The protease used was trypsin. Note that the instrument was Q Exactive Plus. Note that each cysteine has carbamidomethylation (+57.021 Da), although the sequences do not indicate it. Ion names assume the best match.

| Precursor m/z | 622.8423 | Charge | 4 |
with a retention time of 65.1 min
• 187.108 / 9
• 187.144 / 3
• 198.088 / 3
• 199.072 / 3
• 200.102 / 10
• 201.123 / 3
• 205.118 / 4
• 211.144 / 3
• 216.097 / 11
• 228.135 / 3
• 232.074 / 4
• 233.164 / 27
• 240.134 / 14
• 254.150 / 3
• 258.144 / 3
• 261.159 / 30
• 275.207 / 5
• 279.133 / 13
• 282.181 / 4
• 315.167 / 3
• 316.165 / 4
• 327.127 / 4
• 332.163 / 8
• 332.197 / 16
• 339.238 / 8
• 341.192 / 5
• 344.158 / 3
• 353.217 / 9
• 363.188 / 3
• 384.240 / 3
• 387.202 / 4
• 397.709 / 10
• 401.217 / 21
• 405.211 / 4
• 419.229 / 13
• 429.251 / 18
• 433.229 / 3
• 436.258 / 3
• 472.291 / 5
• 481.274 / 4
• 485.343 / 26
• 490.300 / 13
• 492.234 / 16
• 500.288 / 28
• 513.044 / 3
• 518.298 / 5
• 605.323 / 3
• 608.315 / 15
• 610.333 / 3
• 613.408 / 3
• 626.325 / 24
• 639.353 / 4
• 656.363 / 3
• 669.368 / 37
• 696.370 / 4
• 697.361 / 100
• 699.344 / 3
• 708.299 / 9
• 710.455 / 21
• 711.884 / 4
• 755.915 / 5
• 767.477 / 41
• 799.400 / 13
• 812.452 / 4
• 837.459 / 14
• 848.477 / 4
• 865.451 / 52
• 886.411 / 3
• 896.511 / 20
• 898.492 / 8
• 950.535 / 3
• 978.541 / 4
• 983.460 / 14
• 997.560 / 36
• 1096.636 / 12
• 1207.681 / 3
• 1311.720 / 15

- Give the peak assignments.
  y2: 275.207
y4: 485.343
y6: 613.408
y7: 710.455
y8: 767.477
y8 2+: 384.240
y9: 896.511
y10: 997.560
y11: 1096.636
y13: 1311.720
y13 2+: 656.363
y15 2+: 755.915
y16 2+: 812.452
b3: 341.192
b6: 626.325
b7: 697.361
b8 2+: 397.709
b9: 865.451
b9 2+: 433.229
b10: 978.541
y12-NH3: 1207.681
y14-NH3 2+: 711.884
b6-H2O: 608.315
a7: 669.368
a9: 837.459
a10: 950.535
int QS-H2O: 198.088
int AQ: 200.102
int VT: 201.123
int PI: 211.144
int QS: 216.097
int QV: 228.135
int APA: 240.134
int PAI: 282.181
int SQV: 315.167
int PIK: 339.238
int QSQ: 344.158
int APAI: 353.217
int PAIAQ: 481.274
int PRPTSA: 610.333

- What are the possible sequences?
  1. SPRPTSAPAIAQSQVTEGPGAPIKK, probability 99%